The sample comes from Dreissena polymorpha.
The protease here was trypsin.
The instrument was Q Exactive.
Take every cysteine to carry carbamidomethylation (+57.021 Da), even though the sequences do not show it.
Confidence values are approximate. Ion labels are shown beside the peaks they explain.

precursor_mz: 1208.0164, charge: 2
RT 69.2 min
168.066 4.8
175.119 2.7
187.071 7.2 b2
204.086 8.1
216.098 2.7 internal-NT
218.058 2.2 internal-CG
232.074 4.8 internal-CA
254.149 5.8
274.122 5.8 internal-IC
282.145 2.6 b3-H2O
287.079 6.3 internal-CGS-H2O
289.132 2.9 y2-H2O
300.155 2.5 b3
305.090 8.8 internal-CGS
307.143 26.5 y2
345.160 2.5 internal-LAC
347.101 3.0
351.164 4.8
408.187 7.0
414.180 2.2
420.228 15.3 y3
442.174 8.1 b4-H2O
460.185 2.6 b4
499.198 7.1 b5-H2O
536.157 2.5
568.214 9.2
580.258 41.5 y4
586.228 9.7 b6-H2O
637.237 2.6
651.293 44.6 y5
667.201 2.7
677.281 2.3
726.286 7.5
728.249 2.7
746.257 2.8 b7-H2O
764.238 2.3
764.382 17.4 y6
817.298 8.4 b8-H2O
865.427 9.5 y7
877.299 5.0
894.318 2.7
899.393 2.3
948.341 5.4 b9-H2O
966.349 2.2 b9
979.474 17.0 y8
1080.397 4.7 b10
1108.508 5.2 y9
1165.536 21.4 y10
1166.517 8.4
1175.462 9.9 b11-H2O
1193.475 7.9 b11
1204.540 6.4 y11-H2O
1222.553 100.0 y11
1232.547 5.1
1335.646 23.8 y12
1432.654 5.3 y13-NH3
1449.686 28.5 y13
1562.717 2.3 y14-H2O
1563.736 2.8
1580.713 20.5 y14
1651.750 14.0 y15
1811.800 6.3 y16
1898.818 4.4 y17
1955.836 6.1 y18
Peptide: EGICGSCAMNIGGENTLACLCK [near certain, 99%]
Elemental formula: C94H159N29O35S5 | Theoretical neutral mass: 2414.0157 Da | Matched intensity: 85% | From protein: Succinate dehydrogenase [ubiquinone] iron-sulfur subunit, mitochondrial (DPMN_124049, A0A9D4JRV0) | Order not shown by the fragments: E1-G2, C21-K22